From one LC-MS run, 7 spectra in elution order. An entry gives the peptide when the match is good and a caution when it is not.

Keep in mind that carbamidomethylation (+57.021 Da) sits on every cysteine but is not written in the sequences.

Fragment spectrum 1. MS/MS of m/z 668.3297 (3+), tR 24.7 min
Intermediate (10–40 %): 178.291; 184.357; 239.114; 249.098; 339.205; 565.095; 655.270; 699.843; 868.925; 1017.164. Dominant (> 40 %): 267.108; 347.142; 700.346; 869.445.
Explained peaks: 699.843 -> y14++, 868.925 -> y17++, 267.108 -> b2, 249.098 -> b2-H2O, 239.114 -> a2, 339.205 -> internal-PLQ, 700.346 -> y14++ 13C
Possible identities:
1. HEPLQPPAHHSAEPAEAGK 60%

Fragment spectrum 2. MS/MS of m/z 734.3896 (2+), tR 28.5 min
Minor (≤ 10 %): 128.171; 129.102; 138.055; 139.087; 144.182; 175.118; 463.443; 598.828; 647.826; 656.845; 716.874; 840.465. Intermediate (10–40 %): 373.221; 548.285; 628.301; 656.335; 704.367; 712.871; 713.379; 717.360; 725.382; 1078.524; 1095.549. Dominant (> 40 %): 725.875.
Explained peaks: 175.118 -> y1, 373.221 -> y3, 840.465 -> y7, 628.301 -> b5, 1095.549 -> b9, 1078.524 -> b9-NH3, 725.382 -> prec-H2O++, 725.875 -> prec-NH3++
Possible identities:
1. NLREDVRPDTPR 90%
Monoisotopic mass: 1466.7590 Da | Cleavages seen: 3 of 11 | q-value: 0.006

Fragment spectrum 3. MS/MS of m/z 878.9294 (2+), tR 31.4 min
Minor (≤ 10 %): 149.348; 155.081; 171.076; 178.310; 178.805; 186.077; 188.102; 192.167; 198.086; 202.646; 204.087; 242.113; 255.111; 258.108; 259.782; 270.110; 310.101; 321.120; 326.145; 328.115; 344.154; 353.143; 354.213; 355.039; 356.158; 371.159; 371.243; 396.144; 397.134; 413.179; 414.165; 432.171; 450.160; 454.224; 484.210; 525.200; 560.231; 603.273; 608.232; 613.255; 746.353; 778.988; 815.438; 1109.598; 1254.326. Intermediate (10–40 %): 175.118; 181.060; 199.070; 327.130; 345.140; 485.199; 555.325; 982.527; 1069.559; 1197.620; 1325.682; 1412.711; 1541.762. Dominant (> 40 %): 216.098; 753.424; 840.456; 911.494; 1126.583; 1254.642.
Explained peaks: 175.118 -> y1, 371.243 -> y3, 555.325 -> y5, 753.424 -> y7, 840.456 -> y8, 911.494 -> y9, 982.527 -> y10, 1069.559 -> y11, 1126.583 -> y12, 1197.620 -> y13, 1254.642 -> y14, 1325.682 -> y15, 1412.711 -> y16, 1541.762 -> y17, 216.098 -> b2, 345.140 -> b3, 432.171 -> b4, 560.231 -> b6, 354.213 -> y3-NH3, 198.086 -> b2-H2O, 199.070 -> b2-NH3, 327.130 -> b3-H2O, 328.115 -> b3-NH3, 414.165 -> b4-H2O, 485.199 -> b5-H2O, 613.255 -> b7-H2O, 188.102 -> a2, 258.108 -> internal-QE
Possible identities:
1. SQESAGAGSAASPTPSPVR 99%
Monoisotopic mass: 1755.8388 Da | Cleavages seen: 14 of 18 | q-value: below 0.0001

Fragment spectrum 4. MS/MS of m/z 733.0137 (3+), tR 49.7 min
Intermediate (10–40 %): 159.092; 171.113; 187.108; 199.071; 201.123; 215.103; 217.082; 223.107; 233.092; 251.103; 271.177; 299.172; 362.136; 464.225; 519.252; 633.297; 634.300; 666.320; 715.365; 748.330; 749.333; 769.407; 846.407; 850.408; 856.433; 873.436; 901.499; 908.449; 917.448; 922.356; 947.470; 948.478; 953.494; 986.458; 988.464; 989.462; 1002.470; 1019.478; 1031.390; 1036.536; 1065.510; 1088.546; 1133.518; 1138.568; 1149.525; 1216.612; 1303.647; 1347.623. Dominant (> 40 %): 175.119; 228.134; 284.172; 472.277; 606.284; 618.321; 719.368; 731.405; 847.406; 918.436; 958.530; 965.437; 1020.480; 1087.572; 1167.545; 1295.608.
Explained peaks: 175.119 -> y1, 519.252 -> y4, 606.284 -> y5, 719.368 -> y6, 850.408 -> y7, 965.437 -> y8, 464.225 -> b5, 846.407 -> b9, 917.448 -> b10, 1133.518 -> b12, 1347.623 -> b14, 228.134 -> a3
Possible identities:
1. APSAHPEGVASEVDMLSSQER 99%
Monoisotopic mass: 2196.0117 Da | Cleavages seen: 10 of 20 | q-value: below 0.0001
Probably mixed in: AVGAFTAVDSFDHK/2 at m/z 732.86, with 171.113 -> b2, 284.172 -> y2, 299.172 -> b4, 618.321 -> b7, 633.297 -> y5, 748.330 -> y6, 918.436 -> y8, 1019.478 -> y9

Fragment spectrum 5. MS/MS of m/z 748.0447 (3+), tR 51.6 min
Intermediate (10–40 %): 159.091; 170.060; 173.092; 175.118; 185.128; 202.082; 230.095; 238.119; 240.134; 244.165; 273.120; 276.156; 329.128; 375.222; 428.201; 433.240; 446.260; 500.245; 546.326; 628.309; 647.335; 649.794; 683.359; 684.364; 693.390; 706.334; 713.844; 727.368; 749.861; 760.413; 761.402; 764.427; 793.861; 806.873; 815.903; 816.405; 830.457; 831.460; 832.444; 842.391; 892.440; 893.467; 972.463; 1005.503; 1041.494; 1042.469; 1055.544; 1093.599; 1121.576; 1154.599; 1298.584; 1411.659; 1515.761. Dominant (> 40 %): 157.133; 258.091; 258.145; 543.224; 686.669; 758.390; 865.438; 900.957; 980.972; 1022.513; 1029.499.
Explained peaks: 276.156 -> y2, 375.222 -> y3, 446.260 -> y4, 647.335 -> y6, 760.413 -> y7, 1515.761 -> y13, 758.390 -> y13++, 815.903 -> y14++, 865.438 -> y15++, 900.957 -> y16++, 980.972 -> y17++, 1029.499 -> y18++, 686.669 -> y18+++, 185.128 -> b2, 258.145 -> y2-H2O, 892.440 -> y16-NH3++, 972.463 -> y17-NH3++, 157.133 -> a2, 273.120 -> internal-SNA, 329.128 -> internal-PCA, 500.245 -> internal-VRDE, 543.224 -> internal-PCAVD, 816.405 -> y14++ 13C
Possible identities:
1. ALPCAVDVRDEQQISNAVEK 99%
Monoisotopic mass: 2241.1059 Da | Cleavages seen: 11 of 19 | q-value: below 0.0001
Probably mixed in: TASNVEEAFINTAK/2 at m/z 747.88, with 173.092 -> b2, 433.240 -> y4, 546.326 -> y5, 693.390 -> y6, 764.427 -> y7, 893.467 -> y8, 1022.513 -> y9, 1121.576 -> y10

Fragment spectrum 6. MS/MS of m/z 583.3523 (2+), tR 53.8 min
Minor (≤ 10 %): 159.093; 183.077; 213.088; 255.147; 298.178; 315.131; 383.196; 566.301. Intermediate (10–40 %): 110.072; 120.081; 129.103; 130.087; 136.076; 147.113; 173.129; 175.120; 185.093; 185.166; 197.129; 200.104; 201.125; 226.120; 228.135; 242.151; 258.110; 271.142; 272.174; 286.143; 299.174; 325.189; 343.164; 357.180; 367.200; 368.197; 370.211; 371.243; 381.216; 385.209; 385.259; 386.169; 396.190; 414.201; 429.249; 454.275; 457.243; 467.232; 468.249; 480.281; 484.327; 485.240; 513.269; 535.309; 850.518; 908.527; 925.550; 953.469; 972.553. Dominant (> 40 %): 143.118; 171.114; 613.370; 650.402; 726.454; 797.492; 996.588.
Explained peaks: 175.120 -> y1, 650.402 -> y6, 850.518 -> y8, 185.093 -> b2-H2O, 298.178 -> b3-H2O, 385.209 -> b4-H2O
Possible identities:
1. TTLSLPPPALR 90%
Monoisotopic mass: 1164.6867 Da | Cleavages seen: 3 of 10 | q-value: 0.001
Probably mixed in: AVAQALEVIPR/2 at m/z 583.85, with 171.114 -> b2, 242.151 -> b3, 272.174 -> y2, 370.211 -> b4, 385.259 -> y3, 484.327 -> y4, 613.370 -> y5, 726.454 -> y6, 797.492 -> y7, 925.550 -> y8, 996.588 -> y9

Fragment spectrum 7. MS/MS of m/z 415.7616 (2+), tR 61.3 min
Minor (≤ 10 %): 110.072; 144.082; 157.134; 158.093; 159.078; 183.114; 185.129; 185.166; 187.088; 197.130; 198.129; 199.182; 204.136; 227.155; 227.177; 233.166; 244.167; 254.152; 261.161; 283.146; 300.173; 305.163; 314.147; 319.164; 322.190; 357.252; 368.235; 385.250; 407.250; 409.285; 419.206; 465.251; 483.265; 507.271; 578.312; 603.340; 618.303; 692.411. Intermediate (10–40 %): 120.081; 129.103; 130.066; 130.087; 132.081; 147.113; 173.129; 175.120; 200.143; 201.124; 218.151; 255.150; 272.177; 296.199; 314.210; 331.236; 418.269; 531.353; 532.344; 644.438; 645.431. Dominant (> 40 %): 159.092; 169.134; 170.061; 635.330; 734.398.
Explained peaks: 147.113 -> y1, 218.151 -> y2, 331.236 -> y3, 418.269 -> y4, 531.353 -> y5, 644.438 -> y6, 300.173 -> b2, 129.103 -> y1-H2O, 130.087 -> y1-NH3, 201.124 -> y2-NH3, 314.210 -> y3-NH3, 272.177 -> a2, 407.250 -> prec-NH3++, 385.250 -> internal-LSLA, 159.092 -> Imm-W
Possible identities:
1. WLLSLAK 99%
Monoisotopic mass: 829.5062 Da | Cleavages seen: 6 of 6 | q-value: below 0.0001

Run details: The sample was taken from Zalophus californianus. Experimental condition: material: cerebrospinal fluid; setting: stranded animals in rehabilitation, collected post-mortem. The protein sample was treated with trypsin for digestion. Data acquired on Orbitrap Fusion Lumos.